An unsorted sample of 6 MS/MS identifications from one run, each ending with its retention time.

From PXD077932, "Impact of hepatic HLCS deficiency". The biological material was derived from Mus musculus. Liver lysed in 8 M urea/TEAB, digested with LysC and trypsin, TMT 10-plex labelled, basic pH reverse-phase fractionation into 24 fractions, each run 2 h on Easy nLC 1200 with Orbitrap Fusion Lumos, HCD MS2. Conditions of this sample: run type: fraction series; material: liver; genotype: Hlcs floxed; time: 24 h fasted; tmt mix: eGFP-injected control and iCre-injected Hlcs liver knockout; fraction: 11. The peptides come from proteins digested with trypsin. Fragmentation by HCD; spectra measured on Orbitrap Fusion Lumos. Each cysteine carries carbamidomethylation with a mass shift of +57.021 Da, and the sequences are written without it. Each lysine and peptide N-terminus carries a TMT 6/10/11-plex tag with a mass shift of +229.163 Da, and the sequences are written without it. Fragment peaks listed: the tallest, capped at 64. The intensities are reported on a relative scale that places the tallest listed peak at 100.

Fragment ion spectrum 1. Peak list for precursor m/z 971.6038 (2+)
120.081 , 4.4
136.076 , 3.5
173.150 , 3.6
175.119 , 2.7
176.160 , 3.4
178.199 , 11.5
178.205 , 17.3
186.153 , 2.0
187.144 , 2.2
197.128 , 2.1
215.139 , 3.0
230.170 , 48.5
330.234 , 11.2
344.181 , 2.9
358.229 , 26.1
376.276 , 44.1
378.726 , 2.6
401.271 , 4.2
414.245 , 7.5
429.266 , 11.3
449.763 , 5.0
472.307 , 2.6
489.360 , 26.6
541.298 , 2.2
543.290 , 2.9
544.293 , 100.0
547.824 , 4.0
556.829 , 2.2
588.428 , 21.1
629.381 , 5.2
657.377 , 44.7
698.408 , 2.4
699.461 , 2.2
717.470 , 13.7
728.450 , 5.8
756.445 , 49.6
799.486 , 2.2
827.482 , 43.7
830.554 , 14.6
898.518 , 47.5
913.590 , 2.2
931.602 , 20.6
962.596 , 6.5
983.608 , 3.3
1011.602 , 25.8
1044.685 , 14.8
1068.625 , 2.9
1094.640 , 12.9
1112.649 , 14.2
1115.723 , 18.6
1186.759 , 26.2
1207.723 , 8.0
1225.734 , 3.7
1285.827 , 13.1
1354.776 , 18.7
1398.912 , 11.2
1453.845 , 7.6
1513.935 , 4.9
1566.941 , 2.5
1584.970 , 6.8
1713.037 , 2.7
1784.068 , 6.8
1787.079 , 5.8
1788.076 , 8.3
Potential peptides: {"QADIVAALTLEVLK": "secure, 99%"}
Annotation:
120.081 , 4.4 <unassigned>
136.076 , 3.5 <unassigned>
173.150 , 3.6 <unassigned>
175.119 , 2.7 <unassigned>
176.160 , 3.4 <unassigned>
178.199 , 11.5 <unassigned>
178.205 , 17.3 <unassigned>
186.153 , 2.0 <unassigned>
187.144 , 2.2 <internal-LT-CO>
197.128 , 2.1 <internal-LT-H2O>
215.139 , 3.0 <internal-LT>
230.170 , 48.5 <cleaved tag>
330.234 , 11.2 <a1+>
344.181 , 2.9 <internal-TLE>
358.229 , 26.1 <b1+>
376.276 , 44.1 <y1+>
378.726 , 2.6 <unassigned>
401.271 , 4.2 <a2+>
414.245 , 7.5 <unassigned>
429.266 , 11.3 <b2+>
449.763 , 5.0 <unassigned>
472.307 , 2.6 <unassigned>
489.360 , 26.6 <y2+>
541.298 , 2.2 <unassigned>
543.290 , 2.9 <unassigned>
544.293 , 100.0 <b3+>
547.824 , 4.0 <unassigned>
556.829 , 2.2 <unassigned>
588.428 , 21.1 <y3+>
629.381 , 5.2 <a4+>
657.377 , 44.7 <b4+>
698.408 , 2.4 <unassigned>
699.461 , 2.2 <y4-H2O+>
717.470 , 13.7 <y4+>
728.450 , 5.8 <a5+>
756.445 , 49.6 <b5+>
799.486 , 2.2 <a6+>
827.482 , 43.7 <b6+>
830.554 , 14.6 <y5+>
898.518 , 47.5 <b7+>
913.590 , 2.2 <y6-H2O+>
931.602 , 20.6 <y6+>
962.596 , 6.5 <p-H2O++>
983.608 , 3.3 <a8+>
1011.602 , 25.8 <b8+>
1044.685 , 14.8 <y7+>
1068.625 , 2.9 <unassigned>
1094.640 , 12.9 <b9-H2O+>
1112.649 , 14.2 <b9+>
1115.723 , 18.6 <y8+>
1186.759 , 26.2 <y9+>
1207.723 , 8.0 <b10-H2O+>
1225.734 , 3.7 <b10+>
1285.827 , 13.1 <y10+>
1354.776 , 18.7 <b11+>
1398.912 , 11.2 <y11+>
1453.845 , 7.6 <b12+>
1513.935 , 4.9 <y12+>
1566.941 , 2.5 <b13+>
1584.970 , 6.8 <y13+>
1713.037 , 2.7 <unassigned>
1784.068 , 6.8 <unassigned>
1787.079 , 5.8 <unassigned>
1788.076 , 8.3 <unassigned>
RT: 80.1 min

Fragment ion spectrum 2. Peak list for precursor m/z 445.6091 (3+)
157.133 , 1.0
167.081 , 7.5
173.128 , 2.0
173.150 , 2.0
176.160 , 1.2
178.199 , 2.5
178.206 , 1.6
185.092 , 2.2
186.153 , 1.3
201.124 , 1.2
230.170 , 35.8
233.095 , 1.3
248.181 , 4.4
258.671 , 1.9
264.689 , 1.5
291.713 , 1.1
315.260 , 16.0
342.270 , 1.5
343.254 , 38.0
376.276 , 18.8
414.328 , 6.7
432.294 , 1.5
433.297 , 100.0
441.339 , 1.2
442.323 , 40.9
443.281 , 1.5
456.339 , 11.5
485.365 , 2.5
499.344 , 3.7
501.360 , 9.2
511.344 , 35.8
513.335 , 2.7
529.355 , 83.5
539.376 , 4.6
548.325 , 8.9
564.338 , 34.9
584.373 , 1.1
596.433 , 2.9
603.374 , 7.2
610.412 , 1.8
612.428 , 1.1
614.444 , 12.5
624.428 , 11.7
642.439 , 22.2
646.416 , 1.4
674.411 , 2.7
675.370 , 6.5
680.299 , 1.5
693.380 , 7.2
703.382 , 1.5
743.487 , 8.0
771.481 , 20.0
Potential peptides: {"LVSLEMGK": "secure, 99%"}
Annotation:
157.133 , 1.0 <unassigned>
167.081 , 7.5 <unassigned>
173.128 , 2.0 <internal-SL-CO>
173.150 , 2.0 <unassigned>
176.160 , 1.2 <unassigned>
178.199 , 2.5 <unassigned>
178.206 , 1.6 <unassigned>
185.092 , 2.2 <unassigned>
186.153 , 1.3 <unassigned>
201.124 , 1.2 <internal-SL>
230.170 , 35.8 <cleaved tag>
233.095 , 1.3 <unassigned>
248.181 , 4.4 <unassigned>
258.671 , 1.9 <unassigned>
264.689 , 1.5 <unassigned>
291.713 , 1.1 <unassigned>
315.260 , 16.0 <a1+>
342.270 , 1.5 <unassigned>
343.254 , 38.0 <b1+>
376.276 , 18.8 <y1+>
414.328 , 6.7 <a2+>
432.294 , 1.5 <unassigned>
433.297 , 100.0 <y2+>
441.339 , 1.2 <unassigned>
442.323 , 40.9 <b2+>
443.281 , 1.5 <unassigned>
456.339 , 11.5 <unassigned>
485.365 , 2.5 <unassigned>
499.344 , 3.7 <unassigned>
501.360 , 9.2 <a3+>
511.344 , 35.8 <b3-H2O+>
513.335 , 2.7 <unassigned>
529.355 , 83.5 <b3+>
539.376 , 4.6 <unassigned>
548.325 , 8.9 <unassigned>
564.338 , 34.9 <y3+>
584.373 , 1.1 <unassigned>
596.433 , 2.9 <unassigned>
603.374 , 7.2 <unassigned>
610.412 , 1.8 <unassigned>
612.428 , 1.1 <unassigned>
614.444 , 12.5 <a4+>
624.428 , 11.7 <b4-H2O+>
642.439 , 22.2 <b4+>
646.416 , 1.4 <unassigned>
674.411 , 2.7 <unassigned>
675.370 , 6.5 <y4-H2O+>
680.299 , 1.5 <unassigned>
693.380 , 7.2 <y4+>
703.382 , 1.5 <unassigned>
743.487 , 8.0 <a5+>
771.481 , 20.0 <b5+>
RT: 60.5 min

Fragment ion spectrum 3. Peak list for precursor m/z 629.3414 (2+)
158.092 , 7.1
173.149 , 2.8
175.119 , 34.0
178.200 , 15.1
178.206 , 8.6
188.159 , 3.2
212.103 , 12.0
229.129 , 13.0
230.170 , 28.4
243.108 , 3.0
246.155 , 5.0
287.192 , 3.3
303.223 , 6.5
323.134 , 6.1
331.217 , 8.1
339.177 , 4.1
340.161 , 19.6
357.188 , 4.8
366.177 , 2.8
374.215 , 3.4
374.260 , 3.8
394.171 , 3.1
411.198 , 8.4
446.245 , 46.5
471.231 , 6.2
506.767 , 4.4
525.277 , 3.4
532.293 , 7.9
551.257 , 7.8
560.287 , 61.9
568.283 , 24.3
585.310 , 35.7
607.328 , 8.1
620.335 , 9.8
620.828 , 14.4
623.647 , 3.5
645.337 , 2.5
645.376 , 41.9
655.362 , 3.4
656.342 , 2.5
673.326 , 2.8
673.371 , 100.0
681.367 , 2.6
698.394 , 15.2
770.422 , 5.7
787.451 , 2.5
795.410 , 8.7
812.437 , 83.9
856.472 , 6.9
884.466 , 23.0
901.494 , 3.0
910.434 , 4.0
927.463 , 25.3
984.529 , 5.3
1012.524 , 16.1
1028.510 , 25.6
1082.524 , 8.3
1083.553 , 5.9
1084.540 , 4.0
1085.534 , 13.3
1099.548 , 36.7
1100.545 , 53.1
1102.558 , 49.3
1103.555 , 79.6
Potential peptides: {"TDNLPNQAR": "secure, 99%"}
Annotation:
158.092 , 7.1 <y1-NH3+>
173.149 , 2.8 <unassigned>
175.119 , 34.0 <y1+>
178.200 , 15.1 <unassigned>
178.206 , 8.6 <unassigned>
188.159 , 3.2 <unassigned>
212.103 , 12.0 <internal-PN>
229.129 , 13.0 <y2-NH3+>
230.170 , 28.4 <cleaved tag>
243.108 , 3.0 <internal-NQ>
246.155 , 5.0 <y2+>
287.192 , 3.3 <unassigned>
303.223 , 6.5 <a1+>
323.134 , 6.1 <unassigned>
331.217 , 8.1 <b1+>
339.177 , 4.1 <unassigned>
340.161 , 19.6 <internal-PNQ>
357.188 , 4.8 <y3-NH3+>
366.177 , 2.8 <unassigned>
374.215 , 3.4 <y3+>
374.260 , 3.8 <unassigned>
394.171 , 3.1 <unassigned>
411.198 , 8.4 <internal-PNQA>
446.245 , 46.5 <b2+>
471.231 , 6.2 <y4-NH3+>
506.767 , 4.4 <unassigned>
525.277 , 3.4 <unassigned>
532.293 , 7.9 <a3+>
551.257 , 7.8 <unassigned>
560.287 , 61.9 <b3+>
568.283 , 24.3 <y5-NH3+>
585.310 , 35.7 <y5+>
607.328 , 8.1 <unassigned>
620.335 , 9.8 <p-H2O++>
620.828 , 14.4 <p-NH3++>
623.647 , 3.5 <unassigned>
645.337 , 2.5 <unassigned>
645.376 , 41.9 <a4+>
655.362 , 3.4 <b4-H2O+>
656.342 , 2.5 <b4-NH3+>
673.326 , 2.8 <unassigned>
673.371 , 100.0 <b4+>
681.367 , 2.6 <y6-NH3+>
698.394 , 15.2 <y6+>
770.422 , 5.7 <b5+>
787.451 , 2.5 <unassigned>
795.410 , 8.7 <y7-NH3+>
812.437 , 83.9 <y7+>
856.472 , 6.9 <a6+>
884.466 , 23.0 <b6+>
901.494 , 3.0 <unassigned>
910.434 , 4.0 <y8-NH3+>
927.463 , 25.3 <y8+>
984.529 , 5.3 <a7+>
1012.524 , 16.1 <b7+>
1028.510 , 25.6 <unassigned>
1082.524 , 8.3 <unassigned>
1083.553 , 5.9 <b8+>
1084.540 , 4.0 <unassigned>
1085.534 , 13.3 <unassigned>
1099.548 , 36.7 <unassigned>
1100.545 , 53.1 <unassigned>
1102.558 , 49.3 <unassigned>
1103.555 , 79.6 <unassigned>
RT: 26.0 min

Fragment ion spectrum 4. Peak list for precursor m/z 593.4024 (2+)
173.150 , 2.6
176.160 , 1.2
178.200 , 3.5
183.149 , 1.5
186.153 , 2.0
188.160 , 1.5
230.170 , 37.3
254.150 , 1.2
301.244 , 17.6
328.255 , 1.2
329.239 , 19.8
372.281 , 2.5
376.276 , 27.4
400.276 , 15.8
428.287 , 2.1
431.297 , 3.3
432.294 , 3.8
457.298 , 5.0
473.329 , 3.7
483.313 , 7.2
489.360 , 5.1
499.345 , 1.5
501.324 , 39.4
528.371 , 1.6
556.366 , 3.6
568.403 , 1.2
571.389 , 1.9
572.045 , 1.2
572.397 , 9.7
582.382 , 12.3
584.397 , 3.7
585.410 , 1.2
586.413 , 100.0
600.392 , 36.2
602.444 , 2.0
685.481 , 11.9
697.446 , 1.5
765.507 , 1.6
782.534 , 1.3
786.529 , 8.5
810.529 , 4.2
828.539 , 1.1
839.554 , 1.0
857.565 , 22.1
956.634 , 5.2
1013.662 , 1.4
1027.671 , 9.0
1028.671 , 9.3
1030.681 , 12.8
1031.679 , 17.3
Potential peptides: {"VATVPIK": "secure, 99%"}
Annotation:
173.150 , 2.6 <unassigned>
176.160 , 1.2 <unassigned>
178.200 , 3.5 <unassigned>
183.149 , 1.5 <unassigned>
186.153 , 2.0 <unassigned>
188.160 , 1.5 <unassigned>
230.170 , 37.3 <cleaved tag>
254.150 , 1.2 <unassigned>
301.244 , 17.6 <a1+>
328.255 , 1.2 <unassigned>
329.239 , 19.8 <b1+>
372.281 , 2.5 <a2+>
376.276 , 27.4 <y1+>
400.276 , 15.8 <b2+>
428.287 , 2.1 <unassigned>
431.297 , 3.3 <unassigned>
432.294 , 3.8 <unassigned>
457.298 , 5.0 <unassigned>
473.329 , 3.7 <a3+>
483.313 , 7.2 <b3-H2O+>
489.360 , 5.1 <y2+>
499.345 , 1.5 <unassigned>
501.324 , 39.4 <b3+>
528.371 , 1.6 <unassigned>
556.366 , 3.6 <unassigned>
568.403 , 1.2 <y3-H2O+>
571.389 , 1.9 <unassigned>
572.045 , 1.2 <unassigned>
572.397 , 9.7 <a4+>
582.382 , 12.3 <b4-H2O+>
584.397 , 3.7 <p-H2O++>
585.410 , 1.2 <unassigned>
586.413 , 100.0 <y3+>
600.392 , 36.2 <b4+>
602.444 , 2.0 <unassigned>
685.481 , 11.9 <y4+>
697.446 , 1.5 <b5+>
765.507 , 1.6 <unassigned>
782.534 , 1.3 <a6+>
786.529 , 8.5 <y5+>
810.529 , 4.2 <b6+>
828.539 , 1.1 <unassigned>
839.554 , 1.0 <y6-H2O+>
857.565 , 22.1 <y6+>
956.634 , 5.2 <unassigned>
1013.662 , 1.4 <unassigned>
1027.671 , 9.0 <unassigned>
1028.671 , 9.3 <unassigned>
1030.681 , 12.8 <unassigned>
1031.679 , 17.3 <unassigned>
RT: 48.3 min

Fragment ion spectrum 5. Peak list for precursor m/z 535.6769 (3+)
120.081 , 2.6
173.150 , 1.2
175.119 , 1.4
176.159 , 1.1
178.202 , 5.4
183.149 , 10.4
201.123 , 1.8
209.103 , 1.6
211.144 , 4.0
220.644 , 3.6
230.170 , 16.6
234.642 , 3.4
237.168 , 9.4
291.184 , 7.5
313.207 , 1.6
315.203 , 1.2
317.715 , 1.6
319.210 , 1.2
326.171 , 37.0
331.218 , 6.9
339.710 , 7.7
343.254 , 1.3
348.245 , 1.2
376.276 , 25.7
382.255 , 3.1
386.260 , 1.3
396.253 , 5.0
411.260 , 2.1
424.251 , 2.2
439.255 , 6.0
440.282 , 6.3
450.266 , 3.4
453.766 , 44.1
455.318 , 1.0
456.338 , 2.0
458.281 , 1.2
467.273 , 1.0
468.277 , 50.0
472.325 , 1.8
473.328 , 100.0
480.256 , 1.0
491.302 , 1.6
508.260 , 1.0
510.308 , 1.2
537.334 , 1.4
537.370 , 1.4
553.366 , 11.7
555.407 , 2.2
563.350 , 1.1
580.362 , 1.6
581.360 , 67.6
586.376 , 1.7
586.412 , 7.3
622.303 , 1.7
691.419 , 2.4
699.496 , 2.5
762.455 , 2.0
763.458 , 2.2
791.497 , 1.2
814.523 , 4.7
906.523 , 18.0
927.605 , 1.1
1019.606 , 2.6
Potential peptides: {"THLPIDLLPK": "secure, 99%"}
Annotation:
120.081 , 2.6 <unassigned>
173.150 , 1.2 <unassigned>
175.119 , 1.4 <unassigned>
176.159 , 1.1 <unassigned>
178.202 , 5.4 <unassigned>
183.149 , 10.4 <internal-LP-CO>
201.123 , 1.8 <unassigned>
209.103 , 1.6 <unassigned>
211.144 , 4.0 <internal-LP>
220.644 , 3.6 <unassigned>
230.170 , 16.6 <cleaved tag>
234.642 , 3.4 <b2++>
237.168 , 9.4 <y2++>
291.184 , 7.5 <b3++>
313.207 , 1.6 <unassigned>
315.203 , 1.2 <unassigned>
317.715 , 1.6 <unassigned>
319.210 , 1.2 <unassigned>
326.171 , 37.0 <internal-PID>
331.218 , 6.9 <b1+>
339.710 , 7.7 <b4++>
343.254 , 1.3 <unassigned>
348.245 , 1.2 <unassigned>
376.276 , 25.7 <y1+>
382.255 , 3.1 <unassigned>
386.260 , 1.3 <unassigned>
396.253 , 5.0 <b5++>
411.260 , 2.1 <unassigned>
424.251 , 2.2 <unassigned>
439.255 , 6.0 <internal-LPID>
440.282 , 6.3 <a2+>
450.266 , 3.4 <b2-H2O+>
453.766 , 44.1 <b6++>
455.318 , 1.0 <y2-H2O+>
456.338 , 2.0 <unassigned>
458.281 , 1.2 <unassigned>
467.273 , 1.0 <unassigned>
468.277 , 50.0 <b2+>
472.325 , 1.8 <unassigned>
473.328 , 100.0 <y2+>
480.256 , 1.0 <unassigned>
491.302 , 1.6 <unassigned>
508.260 , 1.0 <unassigned>
510.308 , 1.2 <b7++>
537.334 , 1.4 <unassigned>
537.370 , 1.4 <unassigned>
553.366 , 11.7 <a3+>
555.407 , 2.2 <unassigned>
563.350 , 1.1 <b3-H2O+>
580.362 , 1.6 <unassigned>
581.360 , 67.6 <b3+>
586.376 , 1.7 <unassigned>
586.412 , 7.3 <y3+>
622.303 , 1.7 <unassigned>
691.419 , 2.4 <unassigned>
699.496 , 2.5 <y4+>
762.455 , 2.0 <unassigned>
763.458 , 2.2 <unassigned>
791.497 , 1.2 <b5+>
814.523 , 4.7 <y5+>
906.523 , 18.0 <b6+>
927.605 , 1.1 <y6+>
1019.606 , 2.6 <b7+>
RT: 62.2 min

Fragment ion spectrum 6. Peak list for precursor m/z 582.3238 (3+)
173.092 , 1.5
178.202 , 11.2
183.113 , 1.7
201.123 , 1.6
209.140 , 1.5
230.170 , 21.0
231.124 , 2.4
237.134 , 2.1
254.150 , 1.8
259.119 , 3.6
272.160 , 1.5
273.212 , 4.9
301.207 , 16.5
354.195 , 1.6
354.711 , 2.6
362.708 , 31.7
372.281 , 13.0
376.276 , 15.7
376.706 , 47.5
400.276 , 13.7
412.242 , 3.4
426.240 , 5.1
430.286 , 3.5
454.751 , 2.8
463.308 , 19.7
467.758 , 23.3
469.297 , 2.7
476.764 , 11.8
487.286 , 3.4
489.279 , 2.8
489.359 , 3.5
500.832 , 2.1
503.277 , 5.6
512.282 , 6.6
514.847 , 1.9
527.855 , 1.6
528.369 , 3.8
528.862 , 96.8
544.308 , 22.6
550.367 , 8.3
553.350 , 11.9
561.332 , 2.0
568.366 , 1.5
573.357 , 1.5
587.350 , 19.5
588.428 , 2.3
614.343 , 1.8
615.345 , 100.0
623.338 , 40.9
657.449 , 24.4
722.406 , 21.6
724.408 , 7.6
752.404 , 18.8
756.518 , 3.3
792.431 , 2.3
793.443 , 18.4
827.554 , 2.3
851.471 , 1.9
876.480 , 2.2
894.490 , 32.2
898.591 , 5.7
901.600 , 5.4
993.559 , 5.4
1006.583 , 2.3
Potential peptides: {"AWGAHVTAVCSK": "secure, 99%"}
Annotation:
173.092 , 1.5 <internal-TA>
178.202 , 11.2 <unassigned>
183.113 , 1.7 <internal-VT-H2O>
201.123 , 1.6 <internal-VT>
209.140 , 1.5 <internal-HV-CO>
230.170 , 21.0 <cleaved tag>
231.124 , 2.4 <unassigned>
237.134 , 2.1 <internal-HV>
254.150 , 1.8 <internal-VTA-H2O>
259.119 , 3.6 <unassigned>
272.160 , 1.5 <internal-VTA>
273.212 , 4.9 <a1+>
301.207 , 16.5 <b1+>
354.195 , 1.6 <unassigned>
354.711 , 2.6 <unassigned>
362.708 , 31.7 <unassigned>
372.281 , 13.0 <unassigned>
376.276 , 15.7 <y1+>
376.706 , 47.5 <b5++>
400.276 , 13.7 <unassigned>
412.242 , 3.4 <unassigned>
426.240 , 5.1 <b6++>
430.286 , 3.5 <unassigned>
454.751 , 2.8 <unassigned>
463.308 , 19.7 <y2+>
467.758 , 23.3 <b7-H2O++>
469.297 , 2.7 <unassigned>
476.764 , 11.8 <b7++>
487.286 , 3.4 <b2+>
489.279 , 2.8 <unassigned>
489.359 , 3.5 <unassigned>
500.832 , 2.1 <unassigned>
503.277 , 5.6 <b8-H2O++>
512.282 , 6.6 <b8++>
514.847 , 1.9 <unassigned>
527.855 , 1.6 <unassigned>
528.369 , 3.8 <unassigned>
528.862 , 96.8 <unassigned>
544.308 , 22.6 <b3+>
550.367 , 8.3 <unassigned>
553.350 , 11.9 <unassigned>
561.332 , 2.0 <unassigned>
568.366 , 1.5 <unassigned>
573.357 , 1.5 <unassigned>
587.350 , 19.5 <a4+>
588.428 , 2.3 <unassigned>
614.343 , 1.8 <unassigned>
615.345 , 100.0 <b4+>
623.338 , 40.9 <y3+>
657.449 , 24.4 <unassigned>
722.406 , 21.6 <y4+>
724.408 , 7.6 <a5+>
752.404 , 18.8 <b5+>
756.518 , 3.3 <unassigned>
792.431 , 2.3 <unassigned>
793.443 , 18.4 <y5+>
827.554 , 2.3 <unassigned>
851.471 , 1.9 <b6+>
876.480 , 2.2 <y6-H2O+>
894.490 , 32.2 <y6+>
898.591 , 5.7 <unassigned>
901.600 , 5.4 <unassigned>
993.559 , 5.4 <y7+>
1006.583 , 2.3 <unassigned>
RT: 44.8 min